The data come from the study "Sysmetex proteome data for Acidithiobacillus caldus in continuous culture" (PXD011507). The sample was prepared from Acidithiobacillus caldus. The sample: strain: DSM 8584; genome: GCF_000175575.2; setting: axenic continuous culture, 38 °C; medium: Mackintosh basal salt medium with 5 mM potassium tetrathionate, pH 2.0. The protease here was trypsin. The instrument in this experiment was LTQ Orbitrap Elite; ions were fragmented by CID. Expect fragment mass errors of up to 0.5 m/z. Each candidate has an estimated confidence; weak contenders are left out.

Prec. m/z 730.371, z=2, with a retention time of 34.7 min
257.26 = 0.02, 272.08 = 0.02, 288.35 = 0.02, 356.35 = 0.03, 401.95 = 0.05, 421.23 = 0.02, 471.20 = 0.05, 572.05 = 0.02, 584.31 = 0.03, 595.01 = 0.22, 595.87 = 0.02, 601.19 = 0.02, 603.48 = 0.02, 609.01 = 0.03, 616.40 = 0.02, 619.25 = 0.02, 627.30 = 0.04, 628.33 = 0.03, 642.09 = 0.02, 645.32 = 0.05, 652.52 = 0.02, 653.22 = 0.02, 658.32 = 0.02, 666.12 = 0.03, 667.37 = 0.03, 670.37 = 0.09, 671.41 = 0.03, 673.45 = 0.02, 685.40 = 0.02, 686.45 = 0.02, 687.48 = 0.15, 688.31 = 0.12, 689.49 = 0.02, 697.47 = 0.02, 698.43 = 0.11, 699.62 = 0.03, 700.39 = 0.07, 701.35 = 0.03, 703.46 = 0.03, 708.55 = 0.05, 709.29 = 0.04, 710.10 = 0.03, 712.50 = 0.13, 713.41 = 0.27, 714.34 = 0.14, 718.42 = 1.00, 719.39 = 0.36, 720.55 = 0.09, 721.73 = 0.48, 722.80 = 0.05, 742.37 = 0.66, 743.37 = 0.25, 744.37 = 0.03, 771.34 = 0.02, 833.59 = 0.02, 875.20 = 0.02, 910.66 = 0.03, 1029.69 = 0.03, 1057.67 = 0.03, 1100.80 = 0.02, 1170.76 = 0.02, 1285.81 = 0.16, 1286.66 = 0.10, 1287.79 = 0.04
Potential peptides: {"AAEAAGRDPAFIDR": "99%"}
Modified residues: none
Molecular formula: C62H98N20O21
Source protein: Gamma-glutamyl phosphate reductase (proA, A0A1E7YMQ7)
Measured neutral mass: 1458.727 Da
Order not shown by the fragments: A1-E3, A4-G6, P9-D13
Annotation: 718.42 = y6; 742.37 = b8; 721.73 = parent-H2O^2; 719.39 = y6 iso1; 743.37 = b8 iso1; 595.01 = y11^2; 1285.81 = b13; 1286.66 = b13 iso1; 700.39 = y6-H2O; 471.20 = b6; 627.30 = b7